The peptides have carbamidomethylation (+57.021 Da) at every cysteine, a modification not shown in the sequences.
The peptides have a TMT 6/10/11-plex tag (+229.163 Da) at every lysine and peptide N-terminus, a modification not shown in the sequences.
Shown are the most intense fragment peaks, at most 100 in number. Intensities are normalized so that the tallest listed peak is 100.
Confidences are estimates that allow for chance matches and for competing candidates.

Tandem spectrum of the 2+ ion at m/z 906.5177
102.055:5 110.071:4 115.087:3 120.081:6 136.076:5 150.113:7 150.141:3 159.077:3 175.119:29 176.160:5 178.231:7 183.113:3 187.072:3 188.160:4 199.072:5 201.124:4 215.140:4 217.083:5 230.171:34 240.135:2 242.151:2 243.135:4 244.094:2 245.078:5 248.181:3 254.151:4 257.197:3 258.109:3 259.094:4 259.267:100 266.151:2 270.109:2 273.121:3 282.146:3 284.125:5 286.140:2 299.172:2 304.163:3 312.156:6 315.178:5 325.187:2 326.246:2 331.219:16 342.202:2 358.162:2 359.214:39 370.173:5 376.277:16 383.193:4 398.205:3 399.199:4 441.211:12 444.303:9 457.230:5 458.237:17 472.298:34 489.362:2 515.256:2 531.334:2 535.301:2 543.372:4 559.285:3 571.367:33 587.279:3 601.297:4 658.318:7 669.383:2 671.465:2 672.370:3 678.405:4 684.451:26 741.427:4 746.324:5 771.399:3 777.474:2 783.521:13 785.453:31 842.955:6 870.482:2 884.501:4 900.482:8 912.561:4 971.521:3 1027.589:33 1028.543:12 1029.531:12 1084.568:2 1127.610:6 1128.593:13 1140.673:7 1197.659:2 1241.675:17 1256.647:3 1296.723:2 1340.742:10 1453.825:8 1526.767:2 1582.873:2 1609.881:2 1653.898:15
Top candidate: EIVLVEDILTPADR (confident)
Modifications: only the fixed ones
Monoisotopic mass: 1811.0243 Da
Precursor error: -1.9 ppm
Matched intensity: 57%
Cleavages seen: 11 of 13
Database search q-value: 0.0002
Species: Bacillus subtilis
Measured neutral mass: 1811.021 Da
Order not fixed by the main ion series: P11-D13
Annotated peaks: b(1) at 359.214, b(2) at 472.298, intact tag at 230.171, b(7) at 1027.589, b(3) at 571.367, y(7) at 785.453, y(1) at 175.119, b(4) at 684.451, y(11) at 1241.675, y(4) at 458.237, a(1) at 331.219, y(10) at 1128.593, b(5) at 783.521, y(4)-NH3 at 441.211, y(9) at 1029.531, y(12) at 1340.742, a(2) at 444.303, y(13) at 1453.825, y(8) at 900.482, b(8) at 1140.673, int(LVED) at 457.230, immonium E at 102.055, int(ED) at 245.078, int(PAD) at 284.125, int(ED-CO) at 217.083, a(3) at 543.372, b(6) at 912.561, int(LT) at 215.140, y(5) at 559.285, y(6) at 672.370, int(AD-CO) at 159.077, int(AD) at 187.072, y(2)-NH3 at 273.121, int(EDI) at 358.162, int(LVE) at 342.202, int(IVL) at 326.246

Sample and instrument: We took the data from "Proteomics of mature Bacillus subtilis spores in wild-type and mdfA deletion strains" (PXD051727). In terms of species, the sample is from Bacillus subtilis PY79. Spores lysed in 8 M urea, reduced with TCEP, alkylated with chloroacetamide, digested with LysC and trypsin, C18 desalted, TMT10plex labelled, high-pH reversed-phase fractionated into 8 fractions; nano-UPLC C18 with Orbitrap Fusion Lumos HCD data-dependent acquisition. Sample details: strain: PY79; material: mature spores; extract: high pH reversed-phase peptide fraction; fraction: 1. The protein sample was treated with trypsin for digestion.